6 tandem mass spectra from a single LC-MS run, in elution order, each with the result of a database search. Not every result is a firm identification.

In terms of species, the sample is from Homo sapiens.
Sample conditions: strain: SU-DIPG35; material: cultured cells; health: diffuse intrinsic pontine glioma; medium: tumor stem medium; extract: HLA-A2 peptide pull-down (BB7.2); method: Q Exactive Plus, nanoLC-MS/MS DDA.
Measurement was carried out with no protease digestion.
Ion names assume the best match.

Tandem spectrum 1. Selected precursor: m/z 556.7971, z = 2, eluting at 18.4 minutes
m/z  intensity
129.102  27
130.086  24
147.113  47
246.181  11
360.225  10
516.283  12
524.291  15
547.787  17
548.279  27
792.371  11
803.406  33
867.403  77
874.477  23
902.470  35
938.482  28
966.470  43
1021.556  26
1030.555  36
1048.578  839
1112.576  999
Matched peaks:
147.113 → y1
246.181 → y2
360.225 → y4
129.102 → y1-H2O
130.086 → y1-NH3
938.482 → y9-H2O
547.787 → precursor-H2O^2
548.279 → precursor-NH3^2
Interpretation: RRHSSEGGVK
Confidence: 90%
Molecular formula: C44H77N19O15; Mass error: -4.5 ppm; Order taken from the database: R1-E6

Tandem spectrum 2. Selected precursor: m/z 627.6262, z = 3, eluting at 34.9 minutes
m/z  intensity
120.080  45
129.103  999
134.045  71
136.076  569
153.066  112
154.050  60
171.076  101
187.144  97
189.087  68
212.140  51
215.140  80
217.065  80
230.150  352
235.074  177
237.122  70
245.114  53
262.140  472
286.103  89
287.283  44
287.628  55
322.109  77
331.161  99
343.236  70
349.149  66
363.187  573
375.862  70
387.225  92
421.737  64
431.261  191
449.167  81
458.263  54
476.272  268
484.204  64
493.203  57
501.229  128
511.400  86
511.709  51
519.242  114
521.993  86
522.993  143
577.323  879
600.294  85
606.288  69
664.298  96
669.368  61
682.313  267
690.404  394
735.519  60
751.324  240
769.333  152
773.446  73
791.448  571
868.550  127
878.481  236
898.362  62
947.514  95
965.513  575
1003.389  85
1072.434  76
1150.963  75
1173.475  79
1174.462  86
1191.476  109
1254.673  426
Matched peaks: -
Interpretation: not identified

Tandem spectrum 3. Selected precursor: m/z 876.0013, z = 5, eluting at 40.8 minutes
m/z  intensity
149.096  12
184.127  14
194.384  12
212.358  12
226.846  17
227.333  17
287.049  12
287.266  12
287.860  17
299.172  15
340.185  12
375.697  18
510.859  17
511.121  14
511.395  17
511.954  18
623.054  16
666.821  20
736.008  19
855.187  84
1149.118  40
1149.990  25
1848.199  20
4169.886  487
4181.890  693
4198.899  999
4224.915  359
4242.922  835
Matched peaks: -
Interpretation: unassigned

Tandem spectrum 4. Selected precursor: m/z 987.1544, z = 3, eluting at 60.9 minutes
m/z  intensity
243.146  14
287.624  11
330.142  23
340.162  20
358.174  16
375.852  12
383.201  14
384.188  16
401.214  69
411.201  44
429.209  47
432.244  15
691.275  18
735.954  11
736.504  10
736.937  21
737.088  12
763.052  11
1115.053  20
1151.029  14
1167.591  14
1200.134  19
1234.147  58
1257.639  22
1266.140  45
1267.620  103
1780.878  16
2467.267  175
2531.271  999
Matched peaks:
358.174 → y3
429.209 → y4
2531.271 → b20
1266.140 → b20^2
340.162 → y3-H2O
411.201 → y4-H2O
2467.267 → b20-CH4SO
243.146 → int KN
Interpretation: GRSKSMGRM[Oxidation]QTYFRRIKNWMAQNP
Confidence: 30%
Could also be: GRSKSM[Oxidation]GRMQTYFRRIKNWMAQNP (prob. 25%)
The fragments leave the site open.

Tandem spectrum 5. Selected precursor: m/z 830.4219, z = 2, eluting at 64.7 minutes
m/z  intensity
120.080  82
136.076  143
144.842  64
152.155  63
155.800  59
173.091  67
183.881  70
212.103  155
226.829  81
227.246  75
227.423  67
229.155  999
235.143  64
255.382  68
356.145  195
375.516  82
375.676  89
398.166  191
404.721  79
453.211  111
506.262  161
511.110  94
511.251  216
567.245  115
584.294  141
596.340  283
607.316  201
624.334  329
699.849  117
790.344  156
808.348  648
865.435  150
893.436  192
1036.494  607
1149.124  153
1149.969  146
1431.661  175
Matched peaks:
229.155 → y2
584.294 → y5
1036.494 → y10
212.103 → b2
398.166 → b4
511.251 → b5
624.334 → b6
865.435 → b9
1431.661 → b14
596.340 → a6
356.145 → int PEE
453.211 → int PGSPN
Interpretation: PNGELLPGSPNPEEPI
Confidence: 90%
Molecular formula: C73H114N18O26; Mass error: +8.5 ppm; Order taken from the database: P1-N2, G3-E4, P7-S9, P10-N11, P12-E14, P15-I16

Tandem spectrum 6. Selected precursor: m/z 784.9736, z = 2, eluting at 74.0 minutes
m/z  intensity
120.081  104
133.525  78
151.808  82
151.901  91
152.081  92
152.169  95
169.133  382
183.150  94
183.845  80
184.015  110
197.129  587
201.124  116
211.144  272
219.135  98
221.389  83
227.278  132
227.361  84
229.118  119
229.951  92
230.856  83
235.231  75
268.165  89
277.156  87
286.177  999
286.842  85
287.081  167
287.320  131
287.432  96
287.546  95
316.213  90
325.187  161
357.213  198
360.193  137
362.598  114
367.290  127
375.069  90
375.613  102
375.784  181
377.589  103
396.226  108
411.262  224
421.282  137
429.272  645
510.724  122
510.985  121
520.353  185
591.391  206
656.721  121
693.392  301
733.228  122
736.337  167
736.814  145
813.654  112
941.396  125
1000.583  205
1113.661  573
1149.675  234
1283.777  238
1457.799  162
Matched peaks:
286.177 → y3
357.213 → y4
268.165 → b3
693.392 → b7
1000.583 → b10
1113.661 → b11
1283.777 → b13
325.187 → int PVQ
421.282 → int PPII
Interpretation: VAPTPVQPPIIVAPVA
Confidence: 90%
Molecular formula: C75H125N17O19; Mass error: -0.7 ppm; Order taken from the database: V1-P3, T4-Q7, P8-I10, P14-A16